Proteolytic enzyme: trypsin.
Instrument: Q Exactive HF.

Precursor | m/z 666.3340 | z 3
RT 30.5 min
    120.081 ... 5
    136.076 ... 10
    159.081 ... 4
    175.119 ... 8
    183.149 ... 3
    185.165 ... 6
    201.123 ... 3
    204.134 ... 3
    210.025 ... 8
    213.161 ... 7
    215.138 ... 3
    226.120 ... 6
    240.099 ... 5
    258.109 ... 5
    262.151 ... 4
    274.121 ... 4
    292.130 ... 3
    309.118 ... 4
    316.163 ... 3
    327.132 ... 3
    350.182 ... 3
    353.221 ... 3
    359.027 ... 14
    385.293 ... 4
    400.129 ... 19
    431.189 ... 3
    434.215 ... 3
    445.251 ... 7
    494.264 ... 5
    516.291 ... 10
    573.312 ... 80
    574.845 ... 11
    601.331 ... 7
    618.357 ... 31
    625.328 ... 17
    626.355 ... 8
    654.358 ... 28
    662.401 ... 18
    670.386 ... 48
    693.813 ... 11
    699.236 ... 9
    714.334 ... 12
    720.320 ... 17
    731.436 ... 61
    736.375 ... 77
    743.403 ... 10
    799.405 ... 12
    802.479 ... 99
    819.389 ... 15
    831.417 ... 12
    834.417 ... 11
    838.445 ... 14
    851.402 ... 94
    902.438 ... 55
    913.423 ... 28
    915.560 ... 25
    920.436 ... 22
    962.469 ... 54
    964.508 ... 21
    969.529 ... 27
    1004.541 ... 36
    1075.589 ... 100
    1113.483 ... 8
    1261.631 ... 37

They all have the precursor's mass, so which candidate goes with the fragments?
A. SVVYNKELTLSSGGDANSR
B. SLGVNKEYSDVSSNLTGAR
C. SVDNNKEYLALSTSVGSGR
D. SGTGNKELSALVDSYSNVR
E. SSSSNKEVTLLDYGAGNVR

Choose E, SSSSNKEVTLLDYGAGNVR.

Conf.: 99%
Ions assigned: 851.402 (y8), 573.312 (y6), 736.375 (y7), 1261.631 (b12), 920.436 (b9), 720.320 (b7), 819.389 (b8), 516.291 (y5), 136.076 (immonium Y), 175.119 (y1), 445.251 (y4), 292.130 (internal YGA)